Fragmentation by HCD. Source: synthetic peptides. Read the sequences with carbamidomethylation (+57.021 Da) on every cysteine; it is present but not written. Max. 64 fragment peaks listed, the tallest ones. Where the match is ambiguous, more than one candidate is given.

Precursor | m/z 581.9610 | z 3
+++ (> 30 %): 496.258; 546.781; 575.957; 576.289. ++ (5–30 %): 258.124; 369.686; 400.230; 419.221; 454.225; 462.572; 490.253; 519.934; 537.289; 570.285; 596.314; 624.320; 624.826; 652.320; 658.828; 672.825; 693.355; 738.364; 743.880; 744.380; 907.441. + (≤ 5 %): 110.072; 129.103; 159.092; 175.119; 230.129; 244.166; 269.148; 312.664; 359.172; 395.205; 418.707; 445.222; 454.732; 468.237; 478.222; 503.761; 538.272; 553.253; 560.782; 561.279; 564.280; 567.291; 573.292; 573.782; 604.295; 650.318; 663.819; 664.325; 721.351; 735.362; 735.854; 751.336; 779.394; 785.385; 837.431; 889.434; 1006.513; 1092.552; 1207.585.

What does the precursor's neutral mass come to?
The calculation (m/z − 1.00728) × 3 returns 1742.861 Da.

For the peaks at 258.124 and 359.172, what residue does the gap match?
Gap: 101.048 | Match: threonine (T) | Residue mass: 101.048

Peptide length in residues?
16 residues long.

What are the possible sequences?
#1 WATHGVPSAVNSHPQR (prob. 0.99)

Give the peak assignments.
immonium H at 110.072; immonium W at 159.092; y(1) at 175.119; a(2) at 230.129; b(2) at 258.124; y(4)^2 at 269.148; y(5)^2 at 312.664; b(3) at 359.172; y(6)^2 at 369.686; int(THGV) at 395.205; y(3) at 400.230; b(8)^2 at 418.707; y(7)^2 at 419.221; b(9)-18^2 at 445.222; b(9)^2 at 454.225; y(13)^3 at 462.572; b(4)-18 at 478.222; y(14)^3 at 496.258; b(10)^2 at 503.761; y(15)^3 at 519.934; y(4) at 537.289; y(10)-17^2 at 538.272; y(10)^2 at 546.781; b(5) at 553.253; b(11)^2 at 560.782; b(11)^2 M+1 at 561.279; precursor-18^3 at 575.957; precursor-17^3 at 576.289; y(11)^2 at 596.314; b(12)^2 at 604.295; y(5) at 624.320; y(12)^2 at 624.826; b(6) at 652.320; b(13)-18^2 at 663.819; b(13)-18^2 M+1 at 664.325; b(13)^2 at 672.825; y(13)^2 at 693.355; b(14)^2 at 721.351; y(14)-17^2 at 735.362; y(6) at 738.364; y(14)^2 at 743.880; y(14)^2 M+1 at 744.380; y(15)^2 at 779.394; b(15)^2 at 785.385; y(7) at 837.431; b(9)-18 at 889.434; b(9) at 907.441; b(10) at 1006.513; y(10) at 1092.552; b(12) at 1207.585